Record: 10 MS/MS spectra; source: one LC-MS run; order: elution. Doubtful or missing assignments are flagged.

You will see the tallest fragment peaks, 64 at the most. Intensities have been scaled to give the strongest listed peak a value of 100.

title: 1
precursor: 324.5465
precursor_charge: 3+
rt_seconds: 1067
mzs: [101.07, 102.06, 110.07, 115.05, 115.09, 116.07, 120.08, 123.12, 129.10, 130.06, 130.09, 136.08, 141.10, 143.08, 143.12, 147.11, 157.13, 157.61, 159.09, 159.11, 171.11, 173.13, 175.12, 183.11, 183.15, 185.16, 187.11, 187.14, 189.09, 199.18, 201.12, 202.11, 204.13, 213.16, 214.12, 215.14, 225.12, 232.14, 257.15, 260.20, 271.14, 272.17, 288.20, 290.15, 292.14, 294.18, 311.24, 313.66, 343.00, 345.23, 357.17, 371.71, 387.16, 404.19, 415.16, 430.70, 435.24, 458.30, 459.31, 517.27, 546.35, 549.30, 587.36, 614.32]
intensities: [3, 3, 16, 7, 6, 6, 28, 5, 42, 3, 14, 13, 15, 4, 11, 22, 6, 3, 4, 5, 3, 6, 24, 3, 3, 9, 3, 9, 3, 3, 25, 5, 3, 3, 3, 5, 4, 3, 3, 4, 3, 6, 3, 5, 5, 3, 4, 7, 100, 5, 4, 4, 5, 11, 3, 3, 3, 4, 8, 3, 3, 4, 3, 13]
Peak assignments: none made
Proposed peptide: none found

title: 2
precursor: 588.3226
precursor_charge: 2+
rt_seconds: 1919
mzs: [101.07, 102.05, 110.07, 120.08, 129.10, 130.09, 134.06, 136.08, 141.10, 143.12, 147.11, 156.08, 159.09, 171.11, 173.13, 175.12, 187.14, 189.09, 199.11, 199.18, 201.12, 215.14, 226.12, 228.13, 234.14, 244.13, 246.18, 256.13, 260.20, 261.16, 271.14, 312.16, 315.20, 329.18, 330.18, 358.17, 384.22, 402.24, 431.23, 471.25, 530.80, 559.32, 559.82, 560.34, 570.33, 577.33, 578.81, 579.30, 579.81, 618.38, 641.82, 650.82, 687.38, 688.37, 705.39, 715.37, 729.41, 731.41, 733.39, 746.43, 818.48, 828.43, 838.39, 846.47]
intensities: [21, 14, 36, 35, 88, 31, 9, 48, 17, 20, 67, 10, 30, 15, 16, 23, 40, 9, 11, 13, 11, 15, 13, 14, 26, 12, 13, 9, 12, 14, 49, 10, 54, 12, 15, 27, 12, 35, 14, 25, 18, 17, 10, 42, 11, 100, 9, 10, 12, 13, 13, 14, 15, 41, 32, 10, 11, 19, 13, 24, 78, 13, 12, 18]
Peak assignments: y1 147.11 | y2 246.18 | y5 577.33 | y6 705.39 | y7 818.48 | y8++ 530.80 | b2 358.17 | b3 471.25 | y1-H2O 129.10 | y1-NH3 130.09 | y5-H2O 559.32 | y6-H2O 687.38 | y6-NH3 688.37 | a2 330.18 | p-NH3++ 579.81 | int PSFV 431.23 | Q immonium 101.07 | F immonium 120.08
Proposed peptide: DK[GG]IQPSFVK [fairly confident, 85%]; something unlisted [doubtful, 15%]
PTMs: a diglycine remnant of ubiquitin on K2; Chemical formula: C53H86N14O16

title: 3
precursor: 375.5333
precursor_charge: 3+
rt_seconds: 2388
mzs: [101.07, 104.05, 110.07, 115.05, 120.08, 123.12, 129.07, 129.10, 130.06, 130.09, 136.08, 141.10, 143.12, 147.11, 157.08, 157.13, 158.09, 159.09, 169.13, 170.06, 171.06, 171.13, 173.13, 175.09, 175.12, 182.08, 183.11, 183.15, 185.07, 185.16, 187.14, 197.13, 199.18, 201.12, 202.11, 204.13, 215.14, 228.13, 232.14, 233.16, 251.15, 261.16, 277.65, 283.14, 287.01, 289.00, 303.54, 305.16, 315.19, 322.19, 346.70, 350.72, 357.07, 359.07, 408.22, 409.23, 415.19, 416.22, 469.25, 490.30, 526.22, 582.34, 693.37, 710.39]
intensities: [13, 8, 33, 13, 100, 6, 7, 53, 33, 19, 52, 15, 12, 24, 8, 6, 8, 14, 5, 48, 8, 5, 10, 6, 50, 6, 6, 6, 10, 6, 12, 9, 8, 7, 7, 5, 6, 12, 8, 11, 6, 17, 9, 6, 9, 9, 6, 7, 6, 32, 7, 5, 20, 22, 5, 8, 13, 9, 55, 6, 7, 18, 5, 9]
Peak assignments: y1 175.12 | y2 322.19 | y3 469.25 | y4 582.34 | y5 710.39 | b3 415.19 | y1-NH3 158.09 | y2-NH3 305.16 | y5-NH3 693.37 | b4-NH3 526.22 | Q immonium 101.07 | F immonium 120.08
Proposed peptide: DGK[GG]QIFFR [fairly confident, 90%]
PTMs: a diglycine remnant of ubiquitin on K3; Chemical formula: C51H77N15O14; Protein match: Aconitate hydratase 1 (ACO1, Q42560); Location: 584-591

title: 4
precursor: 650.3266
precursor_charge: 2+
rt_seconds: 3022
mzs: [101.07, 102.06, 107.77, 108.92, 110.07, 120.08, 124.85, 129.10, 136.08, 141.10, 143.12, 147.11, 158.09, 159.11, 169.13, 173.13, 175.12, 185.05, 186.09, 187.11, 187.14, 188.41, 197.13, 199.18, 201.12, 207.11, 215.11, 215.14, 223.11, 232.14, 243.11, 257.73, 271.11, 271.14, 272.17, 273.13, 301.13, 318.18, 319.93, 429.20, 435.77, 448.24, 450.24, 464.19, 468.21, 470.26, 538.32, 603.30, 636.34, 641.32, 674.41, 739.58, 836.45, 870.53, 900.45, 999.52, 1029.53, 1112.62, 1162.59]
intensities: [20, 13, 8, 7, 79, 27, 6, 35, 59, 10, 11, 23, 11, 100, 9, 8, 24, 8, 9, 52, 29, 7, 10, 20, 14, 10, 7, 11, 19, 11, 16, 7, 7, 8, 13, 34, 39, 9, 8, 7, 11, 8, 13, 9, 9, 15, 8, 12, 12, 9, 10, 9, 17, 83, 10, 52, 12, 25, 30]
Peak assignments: y1 175.12 | y5 636.34 | y7 836.45 | y8 999.52 | y9 1162.59 | b2 301.13 | b3 464.19 | y1-NH3 158.09 | a2 273.13 | p-H2O++ 641.32 | H immonium 110.07 | Y immonium 136.08
Proposed peptide: HYYSIAINYR [leaning, 80%]; something unlisted [doubtful, 20%]

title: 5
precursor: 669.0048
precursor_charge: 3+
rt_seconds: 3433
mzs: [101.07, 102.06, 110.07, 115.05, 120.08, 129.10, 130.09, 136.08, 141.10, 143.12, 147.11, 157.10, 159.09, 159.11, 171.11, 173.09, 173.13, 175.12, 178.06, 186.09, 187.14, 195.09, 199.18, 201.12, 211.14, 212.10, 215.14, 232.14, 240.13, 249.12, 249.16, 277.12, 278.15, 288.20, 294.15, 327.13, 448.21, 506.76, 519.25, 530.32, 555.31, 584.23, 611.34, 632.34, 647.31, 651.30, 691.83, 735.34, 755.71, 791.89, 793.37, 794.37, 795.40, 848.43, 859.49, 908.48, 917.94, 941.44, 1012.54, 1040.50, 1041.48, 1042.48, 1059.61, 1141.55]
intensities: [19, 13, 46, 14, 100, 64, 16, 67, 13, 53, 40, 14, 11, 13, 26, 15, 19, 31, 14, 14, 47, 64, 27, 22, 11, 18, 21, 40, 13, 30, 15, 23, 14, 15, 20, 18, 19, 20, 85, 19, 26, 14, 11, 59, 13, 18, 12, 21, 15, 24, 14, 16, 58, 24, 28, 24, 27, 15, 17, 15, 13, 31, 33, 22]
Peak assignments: y1 175.12 | y2 232.14 | y4 448.21 | y5 519.25 | y6 632.34 | y7 795.40 | y8 908.48 | y15++ 917.94 | b2 171.11 | a2 143.12 | int PND 327.13 | int PNDQE 584.23 | Q immonium 101.07 | E immonium 102.06 | Y immonium 136.08
Proposed peptide: GLPNDQETK[GG]LYIATDGR [confident, 99%]
PTMs: a diglycine remnant of ubiquitin on K9; Chemical formula: C85H137N25O31

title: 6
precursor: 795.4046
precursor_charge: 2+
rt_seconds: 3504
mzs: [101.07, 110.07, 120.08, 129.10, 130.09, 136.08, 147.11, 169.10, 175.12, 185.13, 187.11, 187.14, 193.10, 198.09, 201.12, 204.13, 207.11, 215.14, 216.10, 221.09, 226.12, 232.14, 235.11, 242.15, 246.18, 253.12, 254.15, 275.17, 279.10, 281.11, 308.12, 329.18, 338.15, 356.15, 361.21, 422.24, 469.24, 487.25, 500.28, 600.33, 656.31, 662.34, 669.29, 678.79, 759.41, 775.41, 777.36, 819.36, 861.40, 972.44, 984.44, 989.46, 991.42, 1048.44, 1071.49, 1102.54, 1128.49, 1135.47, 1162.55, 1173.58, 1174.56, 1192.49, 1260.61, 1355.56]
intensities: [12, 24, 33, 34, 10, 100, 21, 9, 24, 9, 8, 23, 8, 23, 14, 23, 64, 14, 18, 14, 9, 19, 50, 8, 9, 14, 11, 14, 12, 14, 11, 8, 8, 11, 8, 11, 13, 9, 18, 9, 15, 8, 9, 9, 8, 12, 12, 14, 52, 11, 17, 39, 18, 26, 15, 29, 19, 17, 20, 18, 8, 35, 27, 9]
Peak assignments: none made
Proposed peptide: no confident match

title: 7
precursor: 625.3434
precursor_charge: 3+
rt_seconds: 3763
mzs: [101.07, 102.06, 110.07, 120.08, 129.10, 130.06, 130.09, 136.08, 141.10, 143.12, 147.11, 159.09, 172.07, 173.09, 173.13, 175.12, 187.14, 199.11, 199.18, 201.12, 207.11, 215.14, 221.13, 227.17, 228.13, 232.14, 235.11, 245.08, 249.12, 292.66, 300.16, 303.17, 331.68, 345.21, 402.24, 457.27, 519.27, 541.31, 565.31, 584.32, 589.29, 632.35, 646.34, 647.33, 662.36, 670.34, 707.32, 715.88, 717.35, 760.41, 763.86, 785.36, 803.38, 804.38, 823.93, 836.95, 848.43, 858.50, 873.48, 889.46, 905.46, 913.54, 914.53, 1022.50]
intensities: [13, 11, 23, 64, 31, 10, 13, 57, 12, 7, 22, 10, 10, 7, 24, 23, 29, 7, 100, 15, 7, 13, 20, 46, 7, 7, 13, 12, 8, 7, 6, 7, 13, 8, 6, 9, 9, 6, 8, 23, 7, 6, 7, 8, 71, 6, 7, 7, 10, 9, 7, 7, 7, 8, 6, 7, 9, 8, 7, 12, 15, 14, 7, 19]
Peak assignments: none made
Proposed peptide: unidentified

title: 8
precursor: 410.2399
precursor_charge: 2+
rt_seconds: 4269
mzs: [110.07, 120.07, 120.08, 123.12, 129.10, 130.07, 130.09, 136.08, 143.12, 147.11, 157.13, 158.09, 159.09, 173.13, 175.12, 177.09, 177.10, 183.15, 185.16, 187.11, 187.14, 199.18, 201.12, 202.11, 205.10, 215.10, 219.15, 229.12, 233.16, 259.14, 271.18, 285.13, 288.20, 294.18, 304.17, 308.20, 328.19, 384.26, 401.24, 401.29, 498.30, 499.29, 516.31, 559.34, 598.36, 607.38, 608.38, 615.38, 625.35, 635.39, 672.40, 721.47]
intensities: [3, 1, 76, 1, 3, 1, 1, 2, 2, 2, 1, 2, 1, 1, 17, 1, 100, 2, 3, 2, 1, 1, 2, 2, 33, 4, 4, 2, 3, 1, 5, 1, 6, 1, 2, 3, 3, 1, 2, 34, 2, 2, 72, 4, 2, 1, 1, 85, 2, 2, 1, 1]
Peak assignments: none made
Proposed peptide: none found

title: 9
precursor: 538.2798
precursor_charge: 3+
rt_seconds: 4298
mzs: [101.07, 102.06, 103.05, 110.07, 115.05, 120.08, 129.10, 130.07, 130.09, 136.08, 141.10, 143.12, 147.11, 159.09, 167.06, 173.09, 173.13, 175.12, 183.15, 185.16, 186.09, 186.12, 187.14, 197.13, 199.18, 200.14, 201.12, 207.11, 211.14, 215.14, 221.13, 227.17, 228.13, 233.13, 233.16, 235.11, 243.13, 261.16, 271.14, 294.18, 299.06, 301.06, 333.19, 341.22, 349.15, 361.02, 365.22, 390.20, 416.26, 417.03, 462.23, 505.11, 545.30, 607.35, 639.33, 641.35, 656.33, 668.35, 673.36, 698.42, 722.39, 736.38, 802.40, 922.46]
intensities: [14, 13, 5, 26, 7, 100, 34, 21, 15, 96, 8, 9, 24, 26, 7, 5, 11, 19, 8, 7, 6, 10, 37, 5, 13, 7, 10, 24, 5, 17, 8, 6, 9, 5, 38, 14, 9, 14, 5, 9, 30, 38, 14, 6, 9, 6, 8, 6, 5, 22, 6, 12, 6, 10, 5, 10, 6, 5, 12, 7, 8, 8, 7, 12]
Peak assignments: y1 147.11 | y2 333.19 | y3 462.23 | y5 722.39 | b2 261.16 | b3 390.20 | y1-H2O 129.10 | y1-NH3 130.09 | a2 233.16 | E immonium 102.06 | F immonium 120.08 | W immonium 159.09
Proposed peptide: FIEASTK[GG]FIEWK [tentative, 60%]; something unlisted [tentative, 40%]

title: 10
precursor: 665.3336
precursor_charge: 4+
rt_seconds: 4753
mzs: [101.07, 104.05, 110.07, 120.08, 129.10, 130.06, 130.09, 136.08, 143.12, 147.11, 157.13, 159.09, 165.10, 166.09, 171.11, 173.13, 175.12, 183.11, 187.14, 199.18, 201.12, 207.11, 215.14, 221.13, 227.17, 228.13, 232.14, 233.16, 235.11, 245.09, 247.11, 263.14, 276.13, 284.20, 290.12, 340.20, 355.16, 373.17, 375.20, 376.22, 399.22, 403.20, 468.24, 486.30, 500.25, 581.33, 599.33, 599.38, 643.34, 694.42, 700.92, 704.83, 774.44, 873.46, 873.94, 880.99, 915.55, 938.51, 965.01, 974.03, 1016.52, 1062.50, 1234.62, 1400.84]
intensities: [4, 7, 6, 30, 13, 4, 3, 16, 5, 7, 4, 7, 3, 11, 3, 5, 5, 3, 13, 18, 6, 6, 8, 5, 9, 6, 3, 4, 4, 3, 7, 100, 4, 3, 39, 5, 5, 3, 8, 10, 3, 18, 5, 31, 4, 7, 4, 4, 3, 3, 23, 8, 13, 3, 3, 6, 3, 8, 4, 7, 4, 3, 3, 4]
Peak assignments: none made
Proposed peptide: no peptide assigned

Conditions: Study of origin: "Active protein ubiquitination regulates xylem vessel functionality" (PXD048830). The sample was obtained from Arabidopsis thaliana. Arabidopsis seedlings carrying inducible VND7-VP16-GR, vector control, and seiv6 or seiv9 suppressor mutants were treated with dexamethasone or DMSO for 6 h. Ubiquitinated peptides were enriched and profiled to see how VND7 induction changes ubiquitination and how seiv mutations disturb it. Protease used: trypsin. MS/MS on Q Exactive Plus, fragmentation by HCD.